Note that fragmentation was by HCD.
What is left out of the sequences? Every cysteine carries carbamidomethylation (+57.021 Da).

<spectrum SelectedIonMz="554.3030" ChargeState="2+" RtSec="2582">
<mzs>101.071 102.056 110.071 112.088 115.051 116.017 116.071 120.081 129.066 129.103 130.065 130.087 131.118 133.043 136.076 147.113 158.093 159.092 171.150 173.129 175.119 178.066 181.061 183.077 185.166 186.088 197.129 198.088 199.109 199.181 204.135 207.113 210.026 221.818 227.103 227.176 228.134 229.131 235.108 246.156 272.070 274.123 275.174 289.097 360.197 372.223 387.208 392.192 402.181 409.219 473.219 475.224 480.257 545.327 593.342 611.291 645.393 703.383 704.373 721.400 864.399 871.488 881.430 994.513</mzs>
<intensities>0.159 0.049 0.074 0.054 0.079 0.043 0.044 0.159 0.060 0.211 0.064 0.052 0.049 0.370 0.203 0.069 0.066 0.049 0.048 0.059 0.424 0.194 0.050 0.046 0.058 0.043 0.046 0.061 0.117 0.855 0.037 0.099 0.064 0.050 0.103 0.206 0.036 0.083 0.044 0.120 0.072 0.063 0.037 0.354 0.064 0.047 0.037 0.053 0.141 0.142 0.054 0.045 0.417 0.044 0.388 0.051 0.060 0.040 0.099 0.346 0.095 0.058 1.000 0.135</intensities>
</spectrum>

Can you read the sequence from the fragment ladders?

The precursor at m/z 554.3030 with charge 2+ has a neutral mass of 1106.591 Da.

Here is the y series, read from the C-terminus and starting from water plus a proton (19.018):
y1 175.119: +156.101 = R
y2 246.156: +71.037 = A
y3 409.219: +163.063 = Y
y4 480.257: +71.038 = A
y5 593.342: +113.085 = L/I
y6 721.400: +128.058 = Q
y7 881.430: +160.030 = C(+57.02)
y8 994.513: +113.083 = L/I
Final y -> MH+: 113.09 = L/I

From the N-terminus, the b series, with one proton (1.007) as its origin:
b2 227.176: +226.169 = possibly L/I + L/I
b3 387.208: +160.032 = C(+57.02)

With a calculated mass of 1106.591 Da, IICQIAYAR is the matched peptide. The mass differences alone cannot distinguish L from I.

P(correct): 0.99
Ions assigned: [(101.071, "immonium Q"), (112.088, "immonium R-NH3"), (133.043, "immonium C(cam)"), (136.076, "immonium Y"), (158.093, "y1-NH3"), (175.119, "y1"), (199.181, "a2"), (207.113, "internal-AY-CO"), (227.176, "b2"), (229.131, "y2-NH3"), (235.108, "internal-AY"), (246.156, "y2"), (274.123, "internal-IC"), (289.097, "internal-CQ"), (387.208, "b3"), (392.192, "y3-NH3"), (402.181, "internal-ICQ"), (409.219, "y3"), (473.219, "internal-CQIA"), (480.257, "y4"), (593.342, "y5"), (704.373, "y6-NH3"), (721.400, "y6"), (864.399, "y7-NH3"), (881.430, "y7"), (994.513, "y8")]